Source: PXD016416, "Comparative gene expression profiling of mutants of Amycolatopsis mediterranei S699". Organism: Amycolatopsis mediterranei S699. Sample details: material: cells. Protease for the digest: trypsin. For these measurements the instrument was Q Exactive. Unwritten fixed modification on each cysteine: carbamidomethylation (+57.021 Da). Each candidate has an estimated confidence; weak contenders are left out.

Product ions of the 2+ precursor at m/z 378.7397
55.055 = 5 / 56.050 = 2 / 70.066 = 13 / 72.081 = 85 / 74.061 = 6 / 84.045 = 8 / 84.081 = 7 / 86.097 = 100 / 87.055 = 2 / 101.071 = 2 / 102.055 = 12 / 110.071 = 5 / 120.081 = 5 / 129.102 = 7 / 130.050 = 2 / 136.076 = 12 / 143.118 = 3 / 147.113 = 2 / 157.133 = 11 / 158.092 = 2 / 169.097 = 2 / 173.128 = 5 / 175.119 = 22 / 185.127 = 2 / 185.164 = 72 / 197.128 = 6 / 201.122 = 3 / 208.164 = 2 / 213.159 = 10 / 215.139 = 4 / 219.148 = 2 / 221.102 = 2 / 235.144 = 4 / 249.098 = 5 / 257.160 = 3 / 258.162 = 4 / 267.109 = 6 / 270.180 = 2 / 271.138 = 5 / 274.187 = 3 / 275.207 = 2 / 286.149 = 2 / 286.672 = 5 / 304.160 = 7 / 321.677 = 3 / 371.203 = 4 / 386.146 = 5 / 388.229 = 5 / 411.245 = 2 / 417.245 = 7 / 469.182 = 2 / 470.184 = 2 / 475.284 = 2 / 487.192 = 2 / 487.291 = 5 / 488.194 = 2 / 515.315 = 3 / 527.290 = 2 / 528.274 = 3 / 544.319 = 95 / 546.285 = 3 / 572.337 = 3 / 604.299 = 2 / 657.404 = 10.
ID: VIGVNVR (prob. 95%)
Elemental formula: C33H61N11O9; Theoretical neutral mass: 755.4654 Da; Error: -0.7 ppm; Intensity explained: 66%; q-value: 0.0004; Neutral mass: 755.465 Da; Order not shown by the fragments: none
Matched peaks: Imm-V at 72.081, Imm-L/I at 86.097, Imm-N at 87.055, y(1)-NH3+ at 158.092, y(1)+ at 175.119, a(2)+ at 185.164, b(2)+ at 213.159, y(2)-NH3+ at 257.160, b(3)+ at 270.180, GVN internal at 271.138, y(2)+ at 274.187, y(3)-NH3+ at 371.203, y(3)+ at 388.229, y(5)-NH3+ at 527.290, y(5)+ at 544.319, y(6)+ at 657.404